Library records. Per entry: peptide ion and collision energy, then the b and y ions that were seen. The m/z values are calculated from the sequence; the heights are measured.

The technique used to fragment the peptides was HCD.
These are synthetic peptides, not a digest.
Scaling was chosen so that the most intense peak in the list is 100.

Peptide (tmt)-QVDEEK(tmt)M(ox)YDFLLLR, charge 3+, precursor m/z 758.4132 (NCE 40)
120.081	15	immonium F
175.119	87	y(1)
288.203	10	y(2)
358.229	59	b(1)
401.287	8	y(3)
457.297	20	b(2)
514.371	6	y(4)
572.324	63	b(3)
594.337	26	b(6)^2
661.440	100	y(5)
667.855	4	b(7)^2
701.367	19	b(4)
722.415	1	y(9)^2
776.466	8	y(6)
806.900	16	b(9)^2
830.409	22	b(5)
851.458	1	y(11)^2
880.434	7	b(10)^2
936.976	3	b(11)^2
939.530	13	y(7)
958.505	2	y(13)^2
1086.565	1	y(8)

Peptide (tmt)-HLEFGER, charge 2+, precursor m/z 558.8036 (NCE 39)
175.119	100	y(1)
304.162	5	y(2)
361.183	7	y(3)
367.229	76	b(1)
378.716	7	b(4)^2
407.226	11	b(5)^2
471.748	4	b(6)^2
480.313	39	b(2)
508.251	69	y(4)
609.356	77	b(3)
637.294	19	y(5)
750.378	55	y(6)
756.424	23	b(4)
813.446	23	b(5)
942.488	38	b(6)

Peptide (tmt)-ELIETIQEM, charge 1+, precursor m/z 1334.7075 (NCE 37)
150.058	3	y(1)
359.213	82	b(1)
472.297	100	b(2)
585.381	56	b(3)
714.424	87	b(4)
815.471	51	b(5)
928.555	8	b(6)
1056.614	7	b(7)
1185.656	2	b(8)

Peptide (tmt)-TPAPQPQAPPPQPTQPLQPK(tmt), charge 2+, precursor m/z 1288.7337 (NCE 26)
331.218	9	b(1)
473.328	68	y(2)
499.308	16	b(3)
601.387	9	y(3)
724.419	32	b(5)
778.954	13	y(12)^2
811.524	32	y(5)
927.028	7	y(15)^2
939.582	4	y(6)
949.530	12	b(7)
1020.568	100	b(8)
1039.583	18	y(17)^2
1117.620	8	b(9)
1123.628	46	y(19)^2
1137.683	20	y(8)
1439.784	8	b(12)
1459.847	8	y(11)
1556.900	35	y(12)
1627.937	3	y(13)
1765.943	4	b(15)

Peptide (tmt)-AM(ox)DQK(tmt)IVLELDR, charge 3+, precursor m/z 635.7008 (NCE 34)
175.119	100	y(1)
301.207	9	b(1)
403.230	27	y(3)
524.797	9	b(5)^2
563.270	18	b(3)
581.339	18	b(6)^2
630.873	18	b(7)^2
671.916	82	y(9)^2
751.936	9	b(9)^2
865.992	18	b(11)^2

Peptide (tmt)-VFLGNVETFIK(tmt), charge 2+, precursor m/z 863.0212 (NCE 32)
329.239	100	b(1)
376.276	83	y(1)
476.307	83	b(2)
489.360	33	y(2)
589.391	67	b(3)
636.428	33	y(3)
646.413	17	b(4)
737.476	50	y(4)
760.456	33	b(5)
859.524	33	b(6)
866.518	50	y(5)
965.587	17	y(6)
988.567	33	b(7)
1079.630	17	y(7)
1089.614	17	b(8)
1136.651	67	y(8)
1236.683	17	b(9)
1249.735	33	y(9)
1349.767	17	b(10)
1396.804	50	y(10)

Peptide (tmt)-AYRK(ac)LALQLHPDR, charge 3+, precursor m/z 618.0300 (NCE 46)
175.119	100	y(1)
290.146	5	y(2)
301.207	16	b(1)
310.690	9	b(3)^2
395.742	4	b(4)^2
452.284	11	b(5)^2
464.271	10	b(2)
487.803	23	b(6)^2
524.258	11	y(4)
544.345	18	b(7)^2
608.374	28	b(8)^2
620.372	44	b(3)
637.342	10	y(5)
664.916	4	b(9)^2
765.400	6	y(6)
878.484	6	y(7)
903.561	6	b(5)
949.521	8	y(8)
974.598	6	b(6)
1062.605	6	y(9)
1087.682	8	b(7)
1215.741	9	b(8)

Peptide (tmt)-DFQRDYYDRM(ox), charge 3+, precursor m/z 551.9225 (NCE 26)
166.053	18	y(1)
322.154	16	y(2)
345.197	29	b(1)
388.716	14	b(4)^2
437.181	4	y(3)
446.230	30	b(5)^2
492.266	7	b(2)
527.761	8	b(6)^2
600.245	11	y(4)
609.293	13	b(7)^2
620.324	6	b(3)
655.285	44	y(9)^2
666.807	100	b(8)^2
744.857	4	b(9)^2
763.308	14	y(5)
878.335	11	y(6)

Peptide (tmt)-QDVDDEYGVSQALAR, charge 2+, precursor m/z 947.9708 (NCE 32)
175.119	67	y(1)
358.229	50	b(1)
473.256	100	b(2)
572.324	17	b(3)
687.351	83	b(4)
802.378	83	b(5)
931.421	33	b(6)
964.521	33	y(9)
1093.564	83	y(10)
1151.505	33	b(8)
1208.591	83	y(11)
1250.574	33	b(9)
1323.618	17	y(12)
1422.686	50	y(13)
1537.713	33	y(14)
1720.823	17	b(14)

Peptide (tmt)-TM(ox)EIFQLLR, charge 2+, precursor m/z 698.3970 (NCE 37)
175.119	100	y(1)
288.203	9	y(2)
331.218	31	b(1)
401.287	9	y(3)
478.253	2	b(2)
529.346	8	y(4)
607.296	19	b(3)
676.414	16	y(5)
720.380	29	b(4)
789.498	31	y(6)
867.448	18	b(5)
918.541	21	y(7)
995.507	23	b(6)
1065.576	4	y(8)
1108.591	10	b(7)

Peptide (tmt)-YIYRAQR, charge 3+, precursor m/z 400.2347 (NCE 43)
175.119	90	y(1)
303.178	13	y(2)
374.215	33	y(3)
393.234	100	b(1)
403.735	11	y(6)^2
413.245	13	b(4)^2
506.318	40	b(2)
669.381	5	b(3)

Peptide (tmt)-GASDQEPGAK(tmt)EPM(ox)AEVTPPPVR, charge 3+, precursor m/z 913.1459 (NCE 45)
175.119	34	y(1)
274.187	1	y(2)
287.192	20	b(1)
358.229	18	b(2)
371.240	9	y(3)
445.261	15	b(3)
468.293	18	y(4)
560.288	100	b(4)
565.346	74	y(5)
666.393	11	y(6)
669.840	1	y(12)^2
688.346	35	b(5)
700.383	17	b(10)^2
764.904	17	b(11)^2
765.462	19	y(7)
813.430	4	b(12)^2
817.389	55	b(6)
894.504	7	y(8)
914.442	4	b(7)
965.541	14	y(9)
971.463	10	b(8)
1042.500	12	b(9)
1528.801	1	b(11)